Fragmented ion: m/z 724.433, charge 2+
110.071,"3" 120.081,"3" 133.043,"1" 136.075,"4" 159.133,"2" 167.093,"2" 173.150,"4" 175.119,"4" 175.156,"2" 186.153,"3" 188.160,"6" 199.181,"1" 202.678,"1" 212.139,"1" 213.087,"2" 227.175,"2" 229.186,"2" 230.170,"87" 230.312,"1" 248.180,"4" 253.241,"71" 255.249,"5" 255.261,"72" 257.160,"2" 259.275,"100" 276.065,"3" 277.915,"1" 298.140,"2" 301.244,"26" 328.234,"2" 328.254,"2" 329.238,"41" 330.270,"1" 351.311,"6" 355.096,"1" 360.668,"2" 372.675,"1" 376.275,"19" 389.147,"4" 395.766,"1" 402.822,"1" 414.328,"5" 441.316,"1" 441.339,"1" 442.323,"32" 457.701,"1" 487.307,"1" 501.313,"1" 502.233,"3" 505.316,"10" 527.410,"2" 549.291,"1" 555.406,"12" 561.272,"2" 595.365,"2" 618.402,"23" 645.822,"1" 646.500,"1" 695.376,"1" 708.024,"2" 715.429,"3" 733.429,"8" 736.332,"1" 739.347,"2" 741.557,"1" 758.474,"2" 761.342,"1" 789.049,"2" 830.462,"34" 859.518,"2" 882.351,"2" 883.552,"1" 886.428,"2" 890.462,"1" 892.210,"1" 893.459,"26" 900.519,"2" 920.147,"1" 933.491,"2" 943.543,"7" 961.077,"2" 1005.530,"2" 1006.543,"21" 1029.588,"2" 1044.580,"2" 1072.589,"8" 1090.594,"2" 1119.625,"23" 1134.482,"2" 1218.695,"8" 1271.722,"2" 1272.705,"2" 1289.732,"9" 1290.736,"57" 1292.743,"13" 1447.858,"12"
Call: (tmt)-VILC(cam)DLEK(tmt) - fairly high, 95%
Modifications: a TMT 6/10/11-plex tag on the N-terminus, carbamidomethylation on C4 and a TMT 6/10/11-plex tag on K8
Molecular formula: C59[13C]8H116N12[15N]2O18S
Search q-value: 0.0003
Measured neutral mass: 1446.851 Da
Ion assignments: cleaved tag at 230.170; b1 at 329.238; b5 at 830.462; b2 at 442.323; a1 at 301.244; y5 at 893.459; y7 at 1119.625; y3 at 618.402; y6 at 1006.543; y1 at 376.275; b3 at 555.406; prec at 1447.858; y2 at 505.316; y4 at 733.429; b7 at 1072.589; b6 at 943.543; a2 at 414.328; internal LC(cam)D at 389.147; internal ILC(cam)D at 502.233; a3 at 527.410; y2-H2O at 487.307; C(cam) immonium at 133.043

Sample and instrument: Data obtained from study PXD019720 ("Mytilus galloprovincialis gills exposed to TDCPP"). Organism of origin: Mytilus galloprovincialis. Conditions of this sample: run type: fraction series; material: gills; mixed conditions: control, solvent control (acetone) and TDCPP 10 µg/L at 7 and 28 days; extract: high pH reversed-phase peptide fraction; fraction: fraction 5. Digestion was done with trypsin. Data acquired on LTQ Orbitrap Elite.